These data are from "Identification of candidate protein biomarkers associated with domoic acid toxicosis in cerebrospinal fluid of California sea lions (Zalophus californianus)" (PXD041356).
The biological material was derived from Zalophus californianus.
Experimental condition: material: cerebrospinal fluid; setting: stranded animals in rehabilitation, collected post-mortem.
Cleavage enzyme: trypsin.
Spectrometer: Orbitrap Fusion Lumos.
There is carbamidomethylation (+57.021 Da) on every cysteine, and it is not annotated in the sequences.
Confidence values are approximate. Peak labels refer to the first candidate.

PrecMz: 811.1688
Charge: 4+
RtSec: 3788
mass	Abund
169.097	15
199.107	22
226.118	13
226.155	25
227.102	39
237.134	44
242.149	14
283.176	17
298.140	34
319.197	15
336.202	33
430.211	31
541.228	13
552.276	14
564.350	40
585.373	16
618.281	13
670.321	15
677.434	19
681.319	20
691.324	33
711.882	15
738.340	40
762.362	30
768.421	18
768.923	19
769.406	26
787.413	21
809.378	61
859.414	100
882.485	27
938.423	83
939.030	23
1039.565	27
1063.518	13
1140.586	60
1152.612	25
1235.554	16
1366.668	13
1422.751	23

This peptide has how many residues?
32 amino acid residues.

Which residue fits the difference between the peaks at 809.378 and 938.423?
Delta = 129.045; match: glutamate (E) (residue mass 129.043).

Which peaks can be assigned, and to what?
859.414 = y9, 938.423 = b9, 809.378 = b8, 1140.586 = y12, 237.134 = b2, 738.340 = b7, 227.102 = internal EP, 298.140 = internal AEP, 336.202 = b3, 691.324 = y7, 430.211 = y9++, 762.362 = y8, 1039.565 = y21++, 226.155 = internal PK, 1152.612 = y23++, 1422.751 = y15, 199.107 = internal EP-CO, 681.319 = b6, 768.923 = y16++ isotope, 768.421 = y16++, 283.176 = internal GPK, 1235.554 = b12, 670.321 = internal PEAMLQ, 169.097 = internal PA, 711.882 = y15++, 319.197 = y3, 242.149 = internal LQ, 552.276 = b5, 541.228 = internal PAGAED, 618.281 = b12++, 226.118 = internal PAG

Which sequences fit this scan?
VHVSEEGAEPEAMLQVLGPKPALPAGAEDTAK
P(correct): 0.99

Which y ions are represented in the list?
y3, y7, y8, y9, y12, y15, y16, y21 and y23.

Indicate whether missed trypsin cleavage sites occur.
No site was missed.